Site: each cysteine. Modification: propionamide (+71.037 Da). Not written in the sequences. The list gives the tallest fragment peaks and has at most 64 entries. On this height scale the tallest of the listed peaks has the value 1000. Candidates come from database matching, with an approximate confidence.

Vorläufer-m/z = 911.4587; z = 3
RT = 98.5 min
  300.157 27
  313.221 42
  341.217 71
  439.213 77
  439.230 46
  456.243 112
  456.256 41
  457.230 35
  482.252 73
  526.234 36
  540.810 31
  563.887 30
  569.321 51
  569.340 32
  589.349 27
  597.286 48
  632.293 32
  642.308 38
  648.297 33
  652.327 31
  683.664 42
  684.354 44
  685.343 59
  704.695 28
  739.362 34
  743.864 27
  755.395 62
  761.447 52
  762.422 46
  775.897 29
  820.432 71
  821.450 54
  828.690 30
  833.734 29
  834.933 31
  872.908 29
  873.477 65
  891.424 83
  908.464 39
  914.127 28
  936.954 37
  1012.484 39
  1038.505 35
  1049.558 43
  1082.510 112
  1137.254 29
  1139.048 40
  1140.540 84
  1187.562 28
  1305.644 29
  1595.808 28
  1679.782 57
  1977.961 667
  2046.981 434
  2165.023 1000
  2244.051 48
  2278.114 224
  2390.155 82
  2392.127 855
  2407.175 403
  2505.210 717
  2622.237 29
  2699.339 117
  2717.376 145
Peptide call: NLLDIDAPVTVCGDIHGQFFDLMK
Chance of being right: 0.90
Other contenders: none in contention
Molecular formula: C122H190N30O37S2
Calculated mass: 2731.3350 Da
Share of listed intensity explained: 42%
Protein: Protein phosphatase 3 catalytic subunit alpha (PPP3CA, Q08209)
Protein positions: 77-100
Species: Homo sapiens
Neutral mass: 2731.354 Da
Residues the ladder does not order: N1-L2, P8-V9, T10-K24
Assigned peaks:
int. IDA	300.157
a3+	313.221
b3+	341.217
b4-NH3+	439.213
b4+	456.243
int. LDID	457.230
b6+	684.354
b7+	755.395
y15++	891.424
y19++	1082.510
y20++	1139.048
y21-H2O++	1187.562
y17+	1977.961
y21+	2392.127
y22+	2505.210

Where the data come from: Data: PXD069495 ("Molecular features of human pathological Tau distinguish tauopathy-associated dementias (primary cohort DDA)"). In terms of species, the sample is from Homo sapiens. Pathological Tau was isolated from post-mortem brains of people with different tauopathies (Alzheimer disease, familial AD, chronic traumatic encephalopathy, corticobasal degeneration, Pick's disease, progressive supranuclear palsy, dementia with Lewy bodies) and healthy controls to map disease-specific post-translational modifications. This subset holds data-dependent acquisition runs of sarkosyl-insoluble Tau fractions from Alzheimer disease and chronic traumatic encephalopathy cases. Experimental condition: material: cerebral cortex; clinical group: Alzheimer disease; extract: sarkosyl-insoluble fraction. The enzyme used for digestion was trypsin. Spectra from timsTOF Pro.